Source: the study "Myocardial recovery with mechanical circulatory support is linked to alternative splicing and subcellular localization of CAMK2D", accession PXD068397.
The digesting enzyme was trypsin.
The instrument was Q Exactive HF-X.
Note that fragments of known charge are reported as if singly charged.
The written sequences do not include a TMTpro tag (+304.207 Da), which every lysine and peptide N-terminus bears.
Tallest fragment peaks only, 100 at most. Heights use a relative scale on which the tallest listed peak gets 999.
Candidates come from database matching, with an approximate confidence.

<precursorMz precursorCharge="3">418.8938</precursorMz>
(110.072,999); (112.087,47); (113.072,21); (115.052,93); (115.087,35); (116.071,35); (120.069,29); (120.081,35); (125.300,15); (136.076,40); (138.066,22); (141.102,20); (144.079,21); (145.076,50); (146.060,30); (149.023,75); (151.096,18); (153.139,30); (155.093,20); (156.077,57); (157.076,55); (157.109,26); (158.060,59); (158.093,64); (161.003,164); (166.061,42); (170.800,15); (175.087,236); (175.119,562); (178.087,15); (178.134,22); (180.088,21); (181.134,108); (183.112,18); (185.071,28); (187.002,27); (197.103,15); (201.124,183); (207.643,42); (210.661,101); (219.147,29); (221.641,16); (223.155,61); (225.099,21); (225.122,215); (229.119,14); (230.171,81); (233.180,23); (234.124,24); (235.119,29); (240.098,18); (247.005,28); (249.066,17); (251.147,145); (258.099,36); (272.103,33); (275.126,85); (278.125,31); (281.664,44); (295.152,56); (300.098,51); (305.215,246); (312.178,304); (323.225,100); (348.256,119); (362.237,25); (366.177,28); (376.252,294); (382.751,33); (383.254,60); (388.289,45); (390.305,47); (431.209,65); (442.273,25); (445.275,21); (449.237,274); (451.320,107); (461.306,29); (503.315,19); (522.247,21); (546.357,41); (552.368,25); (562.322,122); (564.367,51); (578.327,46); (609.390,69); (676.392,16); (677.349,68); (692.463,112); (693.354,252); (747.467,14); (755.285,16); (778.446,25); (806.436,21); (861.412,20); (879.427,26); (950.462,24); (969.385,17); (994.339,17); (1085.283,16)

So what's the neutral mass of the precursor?
The neutral mass is 1253.660 Da, from (m/z − 1.00728) × 3.

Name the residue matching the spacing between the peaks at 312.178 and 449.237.
The step is 137.059; histidine (H) has residue mass 137.059 and matches it.

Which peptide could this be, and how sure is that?
AW[Oxidation]DLHHR (confidence 0.90)

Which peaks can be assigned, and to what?
110.072 is imm(H), 112.087 is imm(R-NH3), 157.109 is y1-H2O, 158.093 is y1-NH3, 175.119 is y1, 201.124 is internal DL-CO, 225.122 is y3^2+, 229.119 is internal DL, 275.126 is internal HH, 281.664 is y4^2+, 295.152 is y2-NH3, 305.215 is cleaved tag, 312.178 is y2, 348.256 is a1, 366.177 is internal DLH, 376.252 is b1, 431.209 is y6-H2O^2+, 449.237 is y3, 562.322 is y4, 578.327 is b2, 677.349 is y5, 693.354 is b3, 778.446 is a4, 806.436 is b4, 861.412 is y6-H2O, 879.427 is y6

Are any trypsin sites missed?
Missed sites: 0.

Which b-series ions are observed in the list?
b1, b2, b3 and b4.

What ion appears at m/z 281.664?
That peak, m/z 281.664, is y4^2+: the last 4 residues (LHHR), charge 2+.